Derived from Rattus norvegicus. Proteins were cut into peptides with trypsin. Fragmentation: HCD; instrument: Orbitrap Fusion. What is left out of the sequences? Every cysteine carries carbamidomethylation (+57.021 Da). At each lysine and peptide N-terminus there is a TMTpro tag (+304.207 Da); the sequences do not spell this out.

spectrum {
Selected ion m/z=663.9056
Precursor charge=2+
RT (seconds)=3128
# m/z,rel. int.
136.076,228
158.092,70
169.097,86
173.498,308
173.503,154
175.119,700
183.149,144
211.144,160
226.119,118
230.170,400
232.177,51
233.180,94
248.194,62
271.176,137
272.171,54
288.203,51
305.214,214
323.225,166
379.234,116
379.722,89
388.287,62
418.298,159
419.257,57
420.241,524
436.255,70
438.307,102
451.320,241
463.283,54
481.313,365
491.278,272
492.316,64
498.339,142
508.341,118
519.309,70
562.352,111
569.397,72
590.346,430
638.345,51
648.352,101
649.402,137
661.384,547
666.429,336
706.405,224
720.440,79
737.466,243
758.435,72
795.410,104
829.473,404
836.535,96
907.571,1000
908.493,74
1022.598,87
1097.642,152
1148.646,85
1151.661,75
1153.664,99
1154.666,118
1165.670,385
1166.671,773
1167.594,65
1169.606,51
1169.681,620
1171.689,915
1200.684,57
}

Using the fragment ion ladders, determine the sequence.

Neutral precursor mass: 1325.797 Da, from m/z 663.9056 at charge 2+.

Start at 19.018 (water plus a proton) and follow the y series from the C-terminus:
y1 175.119: +156.101 = R
y2 288.203: +113.084 = L/I
y4 498.339: +210.136 = a gap consistent with L/I + P
y6 666.429: +168.090 = a gap consistent with A + P
y7 737.466: +71.037 = A
y8 836.535: +99.069 = V
y9 907.571: +71.036 = A
What remains between the final y ion and the whole peptide (MH+)? 419.23 = D with the terminal +304.21

b ions: N-terminus first, starting mass one proton (1.007):
b1 420.241: +419.234 = D with the terminal +304.21
b2 491.278: +71.037 = A
b3 590.346: +99.068 = V
b4 661.384: +71.038 = A
b5 758.435: +97.051 = P
b6 829.473: +71.038 = A

That gives DAVAPA[gap 210.136]LR; these steps do not settle the rest. Each L may be isoleucine.

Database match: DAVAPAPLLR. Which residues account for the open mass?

PL accounts for the 210.136 gap (calc. 210.137).
The peptide's calculated mass is 1325.799 Da.

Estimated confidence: 0.99
Ion assignments:
y1-NH3: 158.092
int. AP: 169.097
y1: 175.119
int. PL-CO: 183.149
int. PL: 211.144
y2-NH3: 271.176
y2: 288.203
tag ion: 305.214
int. PAPL: 379.234
b1: 420.241
a2: 463.283
y4-NH3: 481.313
b2: 491.278
int. PAPLL: 492.316
y4: 498.339
a3: 562.352
b3: 590.346
y6-NH3: 649.402
b4: 661.384
y6: 666.429
y7-NH3: 720.440
y7: 737.466
b5: 758.435
b6: 829.473
y8: 836.535
y9: 907.571